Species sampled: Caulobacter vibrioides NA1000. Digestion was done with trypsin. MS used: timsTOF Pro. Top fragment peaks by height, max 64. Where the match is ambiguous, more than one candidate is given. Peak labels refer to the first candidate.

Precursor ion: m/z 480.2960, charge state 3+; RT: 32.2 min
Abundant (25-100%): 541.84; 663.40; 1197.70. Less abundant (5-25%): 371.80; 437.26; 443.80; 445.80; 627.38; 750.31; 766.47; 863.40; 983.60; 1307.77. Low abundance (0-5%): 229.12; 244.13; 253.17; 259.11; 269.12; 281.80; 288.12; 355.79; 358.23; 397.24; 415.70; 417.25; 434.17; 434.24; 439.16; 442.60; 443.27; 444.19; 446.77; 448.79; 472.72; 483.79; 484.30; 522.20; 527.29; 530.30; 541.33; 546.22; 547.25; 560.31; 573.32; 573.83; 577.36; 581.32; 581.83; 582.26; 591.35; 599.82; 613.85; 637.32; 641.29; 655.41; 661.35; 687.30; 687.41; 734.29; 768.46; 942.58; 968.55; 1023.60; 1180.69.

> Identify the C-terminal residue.
Arginine (R).

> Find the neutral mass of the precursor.
1437.866 Da. Working: subtract the proton mass 1.00728 from the m/z, then multiply by 3.

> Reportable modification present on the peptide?
The answer is no.

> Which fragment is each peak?
y3+ +LER (417.25), y5+ +PI (627.38), y7++ +LR (448.79), y8+ +S (983.60), y9++ +V (541.84), y10+ +D (1197.70), y11++ +K (663.40), y11+++ (442.60), y6-NH3+ (766.47), y8-NH3++ (483.79), y11-H2O+ (1307.77), KD internal (244.13), y8-NH3++ 13C (484.30)

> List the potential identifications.
LKDVSLRPILER (0.99)